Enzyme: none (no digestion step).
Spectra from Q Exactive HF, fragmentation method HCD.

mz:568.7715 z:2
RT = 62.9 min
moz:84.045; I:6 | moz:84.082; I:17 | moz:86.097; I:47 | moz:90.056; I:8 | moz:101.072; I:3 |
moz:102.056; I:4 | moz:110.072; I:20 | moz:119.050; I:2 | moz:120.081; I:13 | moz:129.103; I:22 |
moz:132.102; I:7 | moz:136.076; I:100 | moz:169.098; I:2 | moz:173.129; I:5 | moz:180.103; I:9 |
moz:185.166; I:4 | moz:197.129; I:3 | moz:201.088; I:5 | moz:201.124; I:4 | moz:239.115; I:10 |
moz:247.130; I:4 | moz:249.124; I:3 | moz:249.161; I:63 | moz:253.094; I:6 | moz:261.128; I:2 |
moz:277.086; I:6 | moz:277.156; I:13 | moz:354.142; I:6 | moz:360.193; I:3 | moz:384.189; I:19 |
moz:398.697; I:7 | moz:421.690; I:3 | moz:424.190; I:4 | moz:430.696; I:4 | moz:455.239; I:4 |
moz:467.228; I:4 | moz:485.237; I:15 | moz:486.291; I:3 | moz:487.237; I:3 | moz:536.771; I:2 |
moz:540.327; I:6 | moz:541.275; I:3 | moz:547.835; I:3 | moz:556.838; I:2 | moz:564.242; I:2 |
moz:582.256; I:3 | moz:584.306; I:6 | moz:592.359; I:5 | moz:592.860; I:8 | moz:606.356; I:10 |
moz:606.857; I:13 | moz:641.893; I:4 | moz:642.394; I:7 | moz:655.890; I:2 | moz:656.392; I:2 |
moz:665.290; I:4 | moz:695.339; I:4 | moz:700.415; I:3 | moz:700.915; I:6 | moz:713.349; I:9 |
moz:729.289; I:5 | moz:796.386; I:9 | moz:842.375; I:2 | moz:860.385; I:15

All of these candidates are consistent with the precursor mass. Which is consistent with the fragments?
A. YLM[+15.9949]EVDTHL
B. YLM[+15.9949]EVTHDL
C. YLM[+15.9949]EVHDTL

Final answer: B, YLM[+15.9949]EVTHDL. Compare the matched b and y ions: 9 for A, 11 for B and 9 for C.

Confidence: 0.99
Explained peaks:
* 132.102 = y1
* 247.130 = y2
* 384.189 = y3
* 485.237 = y4
* 584.306 = y5
* 713.349 = y6
* 860.385 = y7
* 430.696 = y7^2+
* 487.237 = y8^2+
* 277.156 = b2
* 424.190 = b3
* 467.228 = y4-H2O
* 695.339 = y6-H2O
* 796.386 = y7-CH4SO
* 842.375 = y7-H2O
* 398.697 = y7-CH4SO^2+
* 421.690 = y7-H2O^2+
* 455.239 = y8-CH4SO^2+
* 360.193 = b3-CH4SO
* 249.161 = a2
* 536.771 = parent-CH4SO^2+
* 173.129 = int. VT-CO
* 201.124 = int. VT
* 239.115 = int. TH
* 253.094 = int. HD
* 261.128 = int. LM[+15.9949]
* 277.086 = int. M[+15.9949]E
* 354.142 = int. THD
* 84.045 = imm. E-H2O
* 86.097 = imm. L/I
* 102.056 = imm. E
* 110.072 = imm. H
* 136.076 = imm. Y